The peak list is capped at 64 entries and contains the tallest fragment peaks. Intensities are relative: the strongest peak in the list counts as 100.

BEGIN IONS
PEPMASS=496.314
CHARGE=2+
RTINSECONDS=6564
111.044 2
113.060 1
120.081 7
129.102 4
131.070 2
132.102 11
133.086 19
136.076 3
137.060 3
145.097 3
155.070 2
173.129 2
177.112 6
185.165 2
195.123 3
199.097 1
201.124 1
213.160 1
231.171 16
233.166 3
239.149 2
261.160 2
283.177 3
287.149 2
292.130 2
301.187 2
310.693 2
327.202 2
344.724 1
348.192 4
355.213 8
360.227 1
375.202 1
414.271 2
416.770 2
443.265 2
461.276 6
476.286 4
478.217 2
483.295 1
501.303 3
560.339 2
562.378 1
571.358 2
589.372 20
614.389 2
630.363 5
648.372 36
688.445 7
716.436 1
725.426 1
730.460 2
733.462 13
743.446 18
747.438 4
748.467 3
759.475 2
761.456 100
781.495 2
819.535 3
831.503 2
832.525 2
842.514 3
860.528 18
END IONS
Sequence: TAKSLFLVL
Certainty: 98%
Molecular formula: C48H82N10O12
Calculated monoisotopic mass: 990.6114 Da
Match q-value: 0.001
Source protein: Adenosine receptor A3 (ADORA3, P0DMS8)
Measured neutral mass: 990.613 Da
Peak annotations: 132.10 y1 | 231.17 y2 | 819.54 y7 | 301.19 b3 | 501.30 b5 | 648.37 b6 | 761.46 b7 | 860.53 b8 | 213.16 y2-H2O | 283.18 b3-H2O | 483.30 b5-H2O | 630.36 b6-H2O | 743.45 b7-H2O | 842.51 b8-H2O | 145.10 a2 | 733.46 a7 | 832.53 a8 | 173.13 SL-CO internal | 201.12 SL internal | 233.17 LF-CO internal | 261.16 LF internal | 348.19 SLF internal | 360.23 FLV internal | 461.28 SLFL internal | 476.29 KSLF internal | 120.08 immonium F

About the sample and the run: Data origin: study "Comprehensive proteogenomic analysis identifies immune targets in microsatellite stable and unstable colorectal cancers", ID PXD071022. Species of origin: Homo sapiens. Sample conditions: material: primary tumor tissue (colon); clinical group: colorectal signet ring cell carcinoma; extract: HLA class I peptides (W6/32 immunoprecipitation). Data were acquired on peptides that had not been treated with a protease. Spectrometer: Orbitrap Ascend.